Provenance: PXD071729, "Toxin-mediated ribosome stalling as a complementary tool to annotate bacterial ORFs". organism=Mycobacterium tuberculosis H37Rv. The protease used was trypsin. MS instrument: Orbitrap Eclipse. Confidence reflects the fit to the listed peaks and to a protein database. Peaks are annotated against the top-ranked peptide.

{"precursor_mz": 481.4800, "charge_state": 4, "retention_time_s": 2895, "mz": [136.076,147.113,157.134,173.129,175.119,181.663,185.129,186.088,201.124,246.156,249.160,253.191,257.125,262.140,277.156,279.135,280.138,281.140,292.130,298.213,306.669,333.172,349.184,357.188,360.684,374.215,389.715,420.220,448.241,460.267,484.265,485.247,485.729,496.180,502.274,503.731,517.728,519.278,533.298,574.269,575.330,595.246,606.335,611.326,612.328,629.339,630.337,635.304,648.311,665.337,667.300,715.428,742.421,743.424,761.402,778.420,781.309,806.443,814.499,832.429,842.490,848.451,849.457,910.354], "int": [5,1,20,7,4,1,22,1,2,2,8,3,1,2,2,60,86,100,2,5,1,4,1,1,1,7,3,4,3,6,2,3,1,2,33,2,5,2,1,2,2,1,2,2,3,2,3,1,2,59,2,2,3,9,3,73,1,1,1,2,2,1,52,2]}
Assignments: y(1) = 147.113, b(3) = 186.088, y(2) = 262.140, y(4) = 448.241, b(11)^2+ = 517.728, y(5) = 519.278, b(12)^2+ = 574.269, b(14)^2+ = 667.300
Best hit: GGAM[+15.9949]GHLHEGALADAASVDK
Chance of being right: 90%
PTMs: oxidation on M4 | Formula: C79H127N25O29S | Mass error: -2.2 ppm | Explained intensity: 3% | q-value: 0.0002 | Protein: Probable fatty acid synthase Fas (Fatty acid synthetase) (fas, P95029) | Protein's organism: Mycobacterium tuberculosis | Observed mass: 1921.891 Da
Likely co-fragmented peptide: IALYQQAR (2+, m/z 481.77): y(1) = 175.119, b(2) = 185.129, y(2) = 246.156, b(3) = 298.213, y(3) = 374.215, y(4) = 502.274, y(5) = 665.337, y(6) = 778.420, y(7) = 849.457